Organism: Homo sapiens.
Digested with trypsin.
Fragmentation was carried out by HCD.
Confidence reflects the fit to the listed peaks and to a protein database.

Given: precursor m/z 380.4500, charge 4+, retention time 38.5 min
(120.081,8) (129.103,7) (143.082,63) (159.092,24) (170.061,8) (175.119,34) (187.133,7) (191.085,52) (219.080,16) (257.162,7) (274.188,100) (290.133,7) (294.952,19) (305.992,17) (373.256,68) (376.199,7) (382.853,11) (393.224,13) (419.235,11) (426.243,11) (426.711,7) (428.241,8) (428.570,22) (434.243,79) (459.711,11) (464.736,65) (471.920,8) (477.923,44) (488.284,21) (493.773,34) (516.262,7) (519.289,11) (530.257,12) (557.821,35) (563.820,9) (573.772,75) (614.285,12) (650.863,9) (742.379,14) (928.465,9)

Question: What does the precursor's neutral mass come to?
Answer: 1517.771 Da, found by subtracting 1.00728 from the m/z and multiplying the difference by 4.

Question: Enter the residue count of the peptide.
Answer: Number of residues: 12.

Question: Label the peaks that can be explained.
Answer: 159.09 -> W immonium, 175.12 -> y1, 187.13 -> y3^2+, 191.09 -> a2, 219.08 -> b2, 257.16 -> y2-NH3, 274.19 -> y2, 373.26 -> y3, 376.20 -> precursor-NH3^4+, 382.85 -> b9^3+, 434.24 -> y10^3+, 477.92 -> y11^3+, 488.28 -> y4, 493.77 -> y8^2+, 516.26 -> b8^2+, 557.82 -> y9^2+, 573.77 -> b9^2+, 650.86 -> y10^2+

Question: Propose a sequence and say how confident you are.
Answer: {"SMWKDRNLDVVR": "90%"}

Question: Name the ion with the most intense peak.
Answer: m/z 274.188 is labelled y2, which refers to the last 2 residues (VR), charge 1+.

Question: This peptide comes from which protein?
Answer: RNA-binding protein 42 (RBM42, Q9BTD8), residues 457 to 468.